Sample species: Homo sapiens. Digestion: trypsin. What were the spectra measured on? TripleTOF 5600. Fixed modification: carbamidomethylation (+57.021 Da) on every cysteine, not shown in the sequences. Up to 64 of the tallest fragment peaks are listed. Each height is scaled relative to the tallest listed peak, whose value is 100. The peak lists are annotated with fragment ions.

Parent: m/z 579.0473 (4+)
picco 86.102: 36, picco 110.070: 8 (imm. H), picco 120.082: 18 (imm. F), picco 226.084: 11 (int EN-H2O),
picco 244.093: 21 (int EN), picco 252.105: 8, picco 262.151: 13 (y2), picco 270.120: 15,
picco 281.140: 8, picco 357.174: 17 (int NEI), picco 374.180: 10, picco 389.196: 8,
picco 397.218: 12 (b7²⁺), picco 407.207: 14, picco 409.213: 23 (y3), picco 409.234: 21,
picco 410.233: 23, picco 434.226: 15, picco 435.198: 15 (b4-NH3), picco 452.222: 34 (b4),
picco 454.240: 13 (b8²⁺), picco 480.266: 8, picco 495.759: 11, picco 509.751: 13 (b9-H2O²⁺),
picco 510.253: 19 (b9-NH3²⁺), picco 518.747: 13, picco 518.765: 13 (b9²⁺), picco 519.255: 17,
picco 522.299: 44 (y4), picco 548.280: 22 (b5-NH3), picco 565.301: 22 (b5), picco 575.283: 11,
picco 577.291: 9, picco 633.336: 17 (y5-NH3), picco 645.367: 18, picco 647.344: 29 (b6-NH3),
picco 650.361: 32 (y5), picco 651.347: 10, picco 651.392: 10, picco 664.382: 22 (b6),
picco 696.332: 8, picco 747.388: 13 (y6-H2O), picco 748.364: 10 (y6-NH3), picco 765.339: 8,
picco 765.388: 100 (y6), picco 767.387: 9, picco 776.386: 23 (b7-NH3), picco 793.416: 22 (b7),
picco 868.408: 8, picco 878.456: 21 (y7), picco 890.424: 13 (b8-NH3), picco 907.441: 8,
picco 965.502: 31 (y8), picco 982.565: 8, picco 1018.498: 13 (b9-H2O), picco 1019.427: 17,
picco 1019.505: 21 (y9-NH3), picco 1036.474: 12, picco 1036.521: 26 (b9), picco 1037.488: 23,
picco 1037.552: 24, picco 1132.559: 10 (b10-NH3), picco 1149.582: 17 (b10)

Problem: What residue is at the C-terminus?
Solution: It is arginine (R).

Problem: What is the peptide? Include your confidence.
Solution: QSVHIVENEIQASIDQIFSR
ID confidence: high

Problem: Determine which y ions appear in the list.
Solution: y2, y3, y4, y5, y6, y7 and y8.

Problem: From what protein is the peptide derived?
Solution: Golgi SNAP receptor complex member 2 (GOSR2, O14653), residues 28 to 47.

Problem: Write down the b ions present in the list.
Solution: b4, b5, b6, b7, b8, b9 and b10.